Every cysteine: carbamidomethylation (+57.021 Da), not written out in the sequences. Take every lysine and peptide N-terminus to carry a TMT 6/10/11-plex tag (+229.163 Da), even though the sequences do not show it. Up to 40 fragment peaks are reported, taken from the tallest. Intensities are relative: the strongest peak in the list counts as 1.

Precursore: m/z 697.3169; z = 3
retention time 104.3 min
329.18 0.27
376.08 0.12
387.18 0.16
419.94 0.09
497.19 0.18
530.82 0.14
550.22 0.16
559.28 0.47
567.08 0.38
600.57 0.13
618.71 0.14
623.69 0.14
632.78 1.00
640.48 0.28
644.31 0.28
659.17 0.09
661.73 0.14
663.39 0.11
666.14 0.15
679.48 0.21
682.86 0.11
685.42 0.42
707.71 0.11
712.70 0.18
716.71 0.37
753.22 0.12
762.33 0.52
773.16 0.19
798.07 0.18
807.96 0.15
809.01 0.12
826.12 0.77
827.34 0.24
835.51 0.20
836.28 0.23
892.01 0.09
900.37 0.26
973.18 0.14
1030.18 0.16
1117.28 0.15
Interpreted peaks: 419.94 (y4) | 567.08 (y5) | 666.14 (y6) | 826.12 (y7) | 973.18 (y8) | 1030.18 (y9) | 329.18 (b1) | 497.19 (b3) | 644.31 (b4) | 773.16 (b5) | 530.82 (b8++) | 1117.28 (b9) | 559.28 (b9++) | 632.78 (b10++) | 712.70 (b11++) | 762.33 (b12++) | 836.28 (b13++) | 900.37 (b14++) | 623.69 (b10-H2O++) | 753.22 (b12-H2O++) | 550.22 (b9-H2O++ or y5-NH3)
Shortlist:
1) VPAFEGDDGFCVFESNA: 0.99
Precursor error: -0.6 ppm; Share of listed intensity explained: 64%; Bond coverage: 11 of 16; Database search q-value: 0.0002; Taxon: Mus musculus; Precursor neutral mass: 2088.929 Da; Termini: one end was not made by the enzyme; Order not fixed by the main ion series: P2-A3, G6-D8, S15-A17

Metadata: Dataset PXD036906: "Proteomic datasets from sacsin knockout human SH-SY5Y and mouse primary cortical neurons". Sample source (organism): Mus musculus. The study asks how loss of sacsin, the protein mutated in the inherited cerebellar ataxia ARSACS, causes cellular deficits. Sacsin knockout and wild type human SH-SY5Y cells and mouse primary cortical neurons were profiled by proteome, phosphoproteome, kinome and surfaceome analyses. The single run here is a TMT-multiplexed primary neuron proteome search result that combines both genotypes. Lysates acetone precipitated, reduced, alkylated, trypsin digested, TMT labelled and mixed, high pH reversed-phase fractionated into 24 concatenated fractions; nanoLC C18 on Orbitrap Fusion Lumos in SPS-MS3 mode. The enzyme used for digestion was trypsin. The fragmentation method was CID. Fragments were measured at unit resolution, so match them within 0.5 m/z.